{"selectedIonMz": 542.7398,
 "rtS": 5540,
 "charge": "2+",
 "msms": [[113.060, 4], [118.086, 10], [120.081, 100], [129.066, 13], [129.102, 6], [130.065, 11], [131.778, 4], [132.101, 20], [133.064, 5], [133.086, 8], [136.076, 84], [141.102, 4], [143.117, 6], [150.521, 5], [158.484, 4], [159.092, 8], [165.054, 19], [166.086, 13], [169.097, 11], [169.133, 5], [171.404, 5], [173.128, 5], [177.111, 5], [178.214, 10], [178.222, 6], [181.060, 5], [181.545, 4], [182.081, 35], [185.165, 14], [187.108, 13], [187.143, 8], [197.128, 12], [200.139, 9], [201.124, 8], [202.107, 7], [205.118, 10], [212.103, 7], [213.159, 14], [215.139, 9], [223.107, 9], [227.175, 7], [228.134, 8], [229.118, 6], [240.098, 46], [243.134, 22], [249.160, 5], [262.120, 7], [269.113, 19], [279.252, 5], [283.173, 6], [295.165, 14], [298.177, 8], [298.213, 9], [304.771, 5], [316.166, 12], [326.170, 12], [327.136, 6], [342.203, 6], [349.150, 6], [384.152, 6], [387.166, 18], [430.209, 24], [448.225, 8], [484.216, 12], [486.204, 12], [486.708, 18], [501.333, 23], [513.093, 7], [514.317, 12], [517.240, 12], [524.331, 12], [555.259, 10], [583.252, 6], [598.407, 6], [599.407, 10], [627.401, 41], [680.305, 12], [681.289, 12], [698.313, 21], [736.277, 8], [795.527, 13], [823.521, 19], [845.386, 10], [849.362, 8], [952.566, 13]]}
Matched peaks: 182.081 -> y1+ +Y; 269.113 -> y2+ +S; 698.313 -> y6+; 845.386 -> y7+ +F; 240.098 -> b2+ +(pyro)-QQ; 387.166 -> b3+ +F; 484.216 -> b4+ +P; 555.259 -> b5+ +A; 583.252 -> y5-H2O+; 680.305 -> y6-H2O+; 681.289 -> y6-NH3+; 212.103 -> a2+; 316.166 -> int FPA; 349.150 -> int FNS; 430.209 -> int PAFN; 517.240 -> int PAFNS; 120.081 -> immonium F; 136.076 -> immonium Y
Putative IDs: {"(pyro)-QQFPAFNSY": "99%"}
PTMs: cyclisation to pyroglutamate on the N-terminus
Formula: C52H65N11O15
Monoisotopic mass: 1083.4662 Da
Intensity explained: 41%
Protein match: E3 ubiquitin-protein ligase RNF10 (RNF10, Q8N5U6)
Residues: 640-648
Protein's organism: Homo sapiens

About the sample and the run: The sample derives from Homo sapiens. Conditions of this sample: extract: HLA-I bound peptides (immunoprecipitation). Data were acquired on peptides that had not been treated with a protease. Run on Orbitrap Fusion Lumos, fragmented with HCD.